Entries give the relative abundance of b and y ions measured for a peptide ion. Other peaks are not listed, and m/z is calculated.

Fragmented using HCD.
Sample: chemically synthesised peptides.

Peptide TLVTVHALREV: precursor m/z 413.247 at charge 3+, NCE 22
[512.301,100] "y9(2+)"
[215.139,28] "b2"
[462.767,21] "y8(2+)"
[362.709,17] "y6(2+)"
[412.243,11] "y7(2+)"
[568.843,11] "y10(2+)"
[294.179,8] "y5(2+)"
[587.351,5] "y5"
[516.314,4] "y4"
[724.410,4] "y6"
[314.207,2] "b3"
[496.306,2] "b9(2+)"
[823.478,1] "y7"

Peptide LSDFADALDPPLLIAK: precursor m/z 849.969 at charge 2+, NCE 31
[751.508,100] "y7"
[316.150,20] "b3"
[866.535,16] "y8"
[201.123,11] "b2"
[218.150,11] "y2"
[979.619,10] "y9"
[1165.683,9] "y11"
[147.113,8] "y1"
[1050.656,8] "y10"
[444.318,7] "y4"
[1236.720,7] "y12"
[331.234,5] "y3"
[720.320,5] "b7"
[649.283,4] "b6"
[654.455,4] "y6"
[793.427,3] "y15(2+)"
[463.219,2] "b4"
[534.256,2] "b5"
[1383.788,2] "y13"

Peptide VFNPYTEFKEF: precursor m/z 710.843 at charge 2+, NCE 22
[1060.499,100] "y8"
[587.774,77] "y9(2+)"
[361.187,75] "b3"
[247.144,69] "b2"
[1174.542,43] "y9"
[530.753,24] "y8(2+)"
[628.303,16] "b10(2+)"
[800.383,16] "y6"
[423.224,13] "y3"
[570.292,12] "y4"
[166.086,10] "y1"
[661.309,10] "y10(2+)"
[699.335,9] "y5"
[963.446,7] "y7"
[295.129,6] "y2"
[621.303,5] "b5"
[998.462,5] "b8"
[1255.599,5] "b10"
[1321.610,5] "y10"
[851.393,4] "b7"
[722.351,3] "b6"
[1126.557,3] "b9"
[458.240,2] "b4"
[482.227,2] "y7(2+)"

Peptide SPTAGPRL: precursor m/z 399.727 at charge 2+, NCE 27
[614.362,100] "y6"
[513.314,74] "y5"
[442.277,62] "y4"
[356.211,52] "y7(2+)"
[185.092,27] "b2"
[385.256,13] "y3"
[286.140,6] "b3"
[711.415,6] "y7"
[257.161,3] "y5(2+)"
[307.685,2] "y6(2+)"
[334.180,2] "b7(2+)"
[357.177,2] "b4"

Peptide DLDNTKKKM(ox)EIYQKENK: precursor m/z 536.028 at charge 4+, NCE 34
[638.331,100] "y15(3+)"
[147.113,46] "y1"
[229.118,29] "b2"
[261.156,27] "y2"
[676.026,27] "y16(3+)"
[809.415,26] "y6"
[518.293,22] "y4"
[599.989,20] "y14(3+)"
[646.352,20] "y5"
[390.198,13] "y3"
[344.145,12] "b3"
[610.303,12] "b10(2+)"
[727.887,11] "y11(2+)"
[528.292,9] "y12(3+)"
[663.840,9] "y10(2+)"
[461.753,7] "y7(2+)"
[561.975,7] "y13(3+)"
[666.845,7] "b11(2+)"
[791.935,7] "y12(2+)"
[405.211,6] "y6(2+)"
[599.792,6] "y9(2+)"
[472.264,5] "b8(2+)"
[627.652,5] "b15(3+)"

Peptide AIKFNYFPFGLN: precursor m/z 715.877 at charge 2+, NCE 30
[547.287,100] "y5"
[133.061,80] "y1"
[884.466,47] "b7"
[694.356,25] "y6"
[1185.609,25] "b10"
[246.145,20] "y2"
[737.398,20] "b6"
[303.166,13] "y3"
[1246.625,12] "y10"
[450.235,11] "y4"
[460.292,10] "b4"
[185.128,9] "b2"
[574.335,8] "b5"

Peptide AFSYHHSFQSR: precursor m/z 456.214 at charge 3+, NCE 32
[761.369,100] "y6"
[574.765,71] "y9(2+)"
[624.310,71] "y5"
[449.718,63] "y7(2+)"
[262.151,37] "y2"
[219.113,29] "b2"
[381.188,28] "y6(2+)"
[648.299,23] "y10(2+)"
[175.119,17] "y1"
[537.278,16] "y4"
[531.249,14] "y8(2+)"
[898.428,13] "y7"
[390.210,9] "y3"
[306.145,4] "b3"
[489.217,2] "b8(2+)"

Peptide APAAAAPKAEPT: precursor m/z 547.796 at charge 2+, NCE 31
[217.118,100] "y2"
[240.134,70] "b3"
[642.346,70] "y6"
[169.097,68] "b2"
[512.277,52] "y11(2+)"
[311.171,51] "b4"
[784.420,44] "y8"
[878.473,44] "b10"
[713.383,42] "y7"
[926.494,41] "y10"
[382.208,36] "b5"
[855.457,35] "y9"
[453.246,25] "b6"
[120.066,15] "y1"
[488.267,6] "b11(2+)"
[346.161,5] "y3"
[749.430,5] "b9"
[678.393,4] "b8"
[439.740,2] "b10(2+)"
[545.293,2] "y5"

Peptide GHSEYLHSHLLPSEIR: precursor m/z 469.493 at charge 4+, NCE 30
[601.330,100] "y5"
[524.733,65] "b9(2+)"
[301.169,43] "y5(2+)"
[504.278,36] "y4"
[581.275,30] "b10(2+)"
[195.088,22] "b2"
[288.203,19] "y2"
[175.119,8] "y1"
[417.246,7] "y3"
[911.401,6] "b8"
[824.369,5] "b7"
[637.817,4] "b11(2+)"
[282.120,2] "b3"
[350.158,2] "b9(3+)"
[574.226,2] "b5"
[687.310,2] "b6"
[714.414,2] "y6"
[1048.459,2] "b9"
[322.191,1] "y8(3+)"
[411.162,1] "b4"

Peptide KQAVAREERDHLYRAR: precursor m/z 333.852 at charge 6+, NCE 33
[408.235,100] "y6(2+)"
[339.706,82] "y5(2+)"
[283.164,66] "y4(2+)"
[110.071,60] "Imm-H"
[405.883,47] "y9(3+)"
[175.119,40] "y1"
[246.156,27] "y2"
[448.897,14] "y10(3+)"
[465.749,14] "y7(2+)"
[272.493,13] "y6(3+)"
[362.869,12] "y8(3+)"
[565.320,7] "y4"
[328.198,6] "b3"
[310.835,4] "y7(3+)"
[456.749,4] "b8(2+)"
[201.632,3] "y3(2+)"
[257.161,3] "b2"
[678.405,3] "y5"
[395.211,2] "b10(3+)"
[402.257,2] "y3"
[592.313,2] "b10(2+)"

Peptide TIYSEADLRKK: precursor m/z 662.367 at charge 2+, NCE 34
[1109.595,100] "y9"
[946.532,56] "y8"
[544.393,41] "y4"
[215.139,36] "b2"
[555.301,31] "y9(2+)"
[859.500,20] "y7"
[730.457,19] "y6"
[659.420,12] "y5"
[473.769,11] "y8(2+)"
[147.113,6] "y1"
[378.202,6] "b3"
[275.208,5] "y2"
[430.253,3] "y7(2+)"